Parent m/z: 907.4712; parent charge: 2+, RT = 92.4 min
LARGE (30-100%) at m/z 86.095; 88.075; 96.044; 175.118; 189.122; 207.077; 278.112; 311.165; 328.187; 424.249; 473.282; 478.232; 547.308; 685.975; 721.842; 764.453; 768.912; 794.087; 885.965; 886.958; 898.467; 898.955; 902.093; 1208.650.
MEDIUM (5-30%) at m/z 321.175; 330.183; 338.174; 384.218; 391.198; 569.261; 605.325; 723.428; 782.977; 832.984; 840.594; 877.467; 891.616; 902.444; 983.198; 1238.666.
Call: [Carbamyl]-YALSQDGAEIIHNALR 90%
Chemical formula: C78H124N24O26; Calculated mass: 1812.9119 Da; Mass error: +8.8 ppm; Source protein: Ferredoxin:NAD+ oxidoreductase (hcaD, I3R731); Location: 181-196; Organism: Haloferax mediterranei; Measured neutral mass: 1812.928 Da
Fragment matches:
- 175.12: y1
- 473.28: y4
- 723.43: y6
- 547.31: y10(2+)
- 1208.65: y11
- 768.91: y14(2+)
- 207.08: b1
- 278.11: b2
- 391.20: b3
- 478.23: b4
- 898.47: prec-18(2+)
- 898.96: prec-17(2+)
- 86.10: Imm-L/I

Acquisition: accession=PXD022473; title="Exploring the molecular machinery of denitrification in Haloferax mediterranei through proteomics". Sampled organism(s): Haloferax mediterranei ATCC 33500. Sample conditions: strain: R-4 (ATCC 33500); material: membrane fraction (detergent micelles); genotype: wild type; treatment: anaerobic with 50 mM nitrate (denitrifying); time: 6 days anaerobic incubation; medium: 20% salt water with 0.5% yeast extract; extract: Triton X-100 solubilised membrane proteins; method: reversed-phase peptide LC, positive ESI QTOF, Auto MS/MS. Proteins were subjected to digestion with trypsin. Fragmentation | CID.